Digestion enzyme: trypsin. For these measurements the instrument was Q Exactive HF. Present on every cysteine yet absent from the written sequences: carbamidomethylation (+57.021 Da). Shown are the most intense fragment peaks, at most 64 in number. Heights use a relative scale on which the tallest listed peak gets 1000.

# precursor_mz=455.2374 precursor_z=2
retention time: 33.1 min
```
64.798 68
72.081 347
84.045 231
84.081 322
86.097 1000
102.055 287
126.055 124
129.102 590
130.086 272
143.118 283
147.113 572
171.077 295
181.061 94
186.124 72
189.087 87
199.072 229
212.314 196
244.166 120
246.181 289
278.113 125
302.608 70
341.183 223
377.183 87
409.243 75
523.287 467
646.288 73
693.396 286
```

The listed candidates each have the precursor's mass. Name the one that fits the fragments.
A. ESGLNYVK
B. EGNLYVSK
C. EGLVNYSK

Result: A, ESGLNYVK. Match counts for b and y ions: 5 for A, 1 for B and 1 for C.

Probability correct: 99%
Assignments:
  147.113 y1+
  246.181 y2+
  409.243 y3+
  523.287 y4+
  693.396 y6+
  129.102 y1-H2O+
  130.086 y1-NH3+
  199.072 b2-H2O+
  646.288 b6-H2O+
  102.055 a1+
  189.087 a2+
  278.113 internal NY
  377.183 internal NYV
  72.081 imm(V)
  84.045 imm(E-H2O)
  84.081 imm(K-NH3)
  86.097 imm(L/I)